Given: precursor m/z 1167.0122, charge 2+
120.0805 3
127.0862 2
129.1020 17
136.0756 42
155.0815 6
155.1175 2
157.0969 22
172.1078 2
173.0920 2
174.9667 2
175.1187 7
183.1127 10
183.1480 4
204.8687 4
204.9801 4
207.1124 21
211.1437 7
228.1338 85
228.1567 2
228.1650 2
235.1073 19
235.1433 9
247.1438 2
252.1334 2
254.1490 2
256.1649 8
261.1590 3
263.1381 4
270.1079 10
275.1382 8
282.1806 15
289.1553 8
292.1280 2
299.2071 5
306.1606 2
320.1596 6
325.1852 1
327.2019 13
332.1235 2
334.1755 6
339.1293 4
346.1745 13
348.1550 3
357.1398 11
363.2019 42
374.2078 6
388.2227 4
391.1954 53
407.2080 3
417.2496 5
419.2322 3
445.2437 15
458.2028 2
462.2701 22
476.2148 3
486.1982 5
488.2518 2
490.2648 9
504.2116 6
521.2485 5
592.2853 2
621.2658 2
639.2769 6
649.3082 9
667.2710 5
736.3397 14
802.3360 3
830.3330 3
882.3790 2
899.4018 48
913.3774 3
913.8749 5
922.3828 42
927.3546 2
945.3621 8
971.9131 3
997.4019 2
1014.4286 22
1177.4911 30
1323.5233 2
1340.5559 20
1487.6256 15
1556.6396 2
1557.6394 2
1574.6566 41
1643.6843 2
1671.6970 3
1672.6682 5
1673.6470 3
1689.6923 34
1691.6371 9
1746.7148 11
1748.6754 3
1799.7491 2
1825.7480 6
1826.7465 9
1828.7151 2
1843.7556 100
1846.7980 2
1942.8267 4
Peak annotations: y1 = 175.1187, y2 = 306.1606, y3 = 407.2080, y4 = 521.2485, y5 = 592.2853, y6 = 649.3082, y7 = 736.3397, y8 = 899.4018, y9 = 1014.4286, y10 = 1177.4911, y11 = 1340.5559, y12 = 1487.6256, y13 = 1574.6566, y14 = 1689.6923, y15 = 1746.7148, y16 = 1843.7556, y16++ = 922.3828, y17 = 1942.8267, y17++ = 971.9131, b2 = 157.0969, b3 = 228.1338, b4 = 391.1954, b5 = 490.2648, y8-NH3 = 882.3790, y9-NH3 = 997.4019, y11-NH3 = 1323.5233, y13-H2O = 1556.6396, y13-NH3 = 1557.6394, y14-NH3 = 1672.6682, y16-H2O = 1825.7480, y16-H2O++ = 913.3774, y16-NH3++ = 913.8749, a2 = 129.1020, a4 = 363.2019, a5 = 462.2701, internal PG-CO = 127.0862, internal PG = 155.0815, internal AY-CO = 207.1124, internal AY = 235.1073, internal YV-CO = 235.1433, internal VPG = 254.1490, internal YV = 263.1381, internal PGN[+0.9840] = 270.1079, internal VAY = 334.1755, internal PGN[+0.9840]S = 357.1398, internal PGN[+0.9840]SF = 504.2116, internal PGN[+0.9840]SFY = 667.2710, Imm-F = 120.0805, Imm-Y = 136.0756, y16-H2O 13C = 1826.7465
Top candidate: GVAYVPGN[+0.9840]SFYYDYSGANTMR, 99%
Molecular formula: C105H145N25O34S; Intensity explained: 79%; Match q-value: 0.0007; Stretches of unproven order: G1-V2

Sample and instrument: Experimental condition: organism: Metallosphaera javensis; material: whole cells; treatment: none (host monoculture). Protease: trypsin. Fragment spectra were generated by HCD and measured on Orbitrap Exploris 480.